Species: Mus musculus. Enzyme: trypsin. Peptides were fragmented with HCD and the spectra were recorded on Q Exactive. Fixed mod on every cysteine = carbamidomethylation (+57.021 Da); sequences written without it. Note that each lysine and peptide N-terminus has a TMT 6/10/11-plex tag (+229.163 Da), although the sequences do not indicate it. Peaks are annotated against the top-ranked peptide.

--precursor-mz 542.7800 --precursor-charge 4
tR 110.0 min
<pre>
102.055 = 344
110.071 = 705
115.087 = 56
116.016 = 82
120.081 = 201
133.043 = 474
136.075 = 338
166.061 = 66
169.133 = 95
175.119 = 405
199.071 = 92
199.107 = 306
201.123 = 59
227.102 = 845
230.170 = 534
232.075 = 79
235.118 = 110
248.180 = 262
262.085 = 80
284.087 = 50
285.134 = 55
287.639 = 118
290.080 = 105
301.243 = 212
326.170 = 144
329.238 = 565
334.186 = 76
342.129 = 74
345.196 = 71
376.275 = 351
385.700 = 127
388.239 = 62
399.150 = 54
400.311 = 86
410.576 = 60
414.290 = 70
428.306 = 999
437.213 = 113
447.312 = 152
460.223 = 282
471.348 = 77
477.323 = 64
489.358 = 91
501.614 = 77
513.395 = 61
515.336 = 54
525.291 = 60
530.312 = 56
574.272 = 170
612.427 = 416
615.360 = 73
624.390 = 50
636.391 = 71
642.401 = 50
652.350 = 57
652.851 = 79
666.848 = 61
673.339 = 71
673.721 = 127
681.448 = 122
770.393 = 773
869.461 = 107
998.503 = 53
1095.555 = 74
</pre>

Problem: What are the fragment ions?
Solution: {"175.119": "y1 +R", "437.213": "y3 +FD", "574.272": "y4 +H", "287.639": "y4++", "673.339": "y5 +V", "770.393": "y6 +P", "385.700": "y6++", "869.461": "y7 +V", "998.503": "y8 +E", "1095.555": "y9 +P", "329.238": "b1 +V", "428.306": "b2 +V", "612.427": "b4 +IA", "301.243": "a1", "400.311": "a2", "513.395": "a3", "199.107": "internal PE-CO", "227.102": "internal PE", "232.075": "internal AC", "262.085": "internal CE-CO", "285.134": "internal HF", "290.080": "internal CE", "326.170": "internal PEV", "334.186": "internal PVH", "342.129": "internal DPE", "399.150": "internal EGDP", "102.055": "Imm-E", "110.071": "Imm-H", "120.081": "Imm-F", "133.043": "Imm-C(cam)", "230.170": "whole tag"}

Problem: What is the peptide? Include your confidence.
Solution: VVIACEGDPEVPVHFDR (confidence 99%)

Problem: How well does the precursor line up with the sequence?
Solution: Since the calculated m/z is 542.7806, the error works out to -1.2 ppm.

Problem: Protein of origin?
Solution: Ribonuclease 4 (Rnase4, Q9JJH1), residues 132 to 148.

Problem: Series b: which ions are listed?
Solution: b1, b2 and b4.